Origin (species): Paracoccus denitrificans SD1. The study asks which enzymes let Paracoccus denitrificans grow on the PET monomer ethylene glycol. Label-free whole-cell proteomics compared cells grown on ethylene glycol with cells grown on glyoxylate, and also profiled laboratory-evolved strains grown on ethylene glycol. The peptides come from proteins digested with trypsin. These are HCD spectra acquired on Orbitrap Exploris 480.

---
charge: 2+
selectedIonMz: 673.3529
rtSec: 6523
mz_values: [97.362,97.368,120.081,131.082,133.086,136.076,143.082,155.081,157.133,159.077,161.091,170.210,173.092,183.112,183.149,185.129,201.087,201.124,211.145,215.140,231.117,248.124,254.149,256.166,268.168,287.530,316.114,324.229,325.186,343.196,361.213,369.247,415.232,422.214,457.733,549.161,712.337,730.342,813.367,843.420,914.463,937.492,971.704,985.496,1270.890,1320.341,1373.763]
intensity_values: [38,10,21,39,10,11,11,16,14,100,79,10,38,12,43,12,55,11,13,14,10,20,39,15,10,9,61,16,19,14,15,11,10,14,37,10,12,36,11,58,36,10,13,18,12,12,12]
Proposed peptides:
- AEDFGPIIAALSAA (prob. 99%)
Theoretical neutral mass: 1344.6925 Da | Mass error: -1.0 ppm | Protein match: Triosephosphate isomerase (tpiA, A1BA25) | Location: 234-247 | Taxon: Paracoccus denitrificans | Neutral mass: 1344.691 Da | Stretches of unproven order: A1-E2, F4-I7
Ions assigned: 159.077 internal SA, 161.091 y2+, 316.114 b3+, 843.420 b8+, 201.087 b2+, 183.149 internal PI-CO, 131.082 internal SA-CO, 173.092 a2+, 730.342 b7+, 914.463 b9+, 120.081 imm F, 248.124 y3+, 985.496 b10+, 324.229 internal PII, 155.081 internal GP, 256.166 internal IAA, 361.213 y4+, 157.133 internal IA-CO, 343.196 y4-H2O+, 211.145 internal PI, 712.337 b7-H2O+, 183.112 internal LS-H2O, 185.129 internal IA, 143.082 y2-H2O+, 201.124 internal LS, 369.247 internal IIAA, 268.168 internal GPI, 415.232 internal FGPI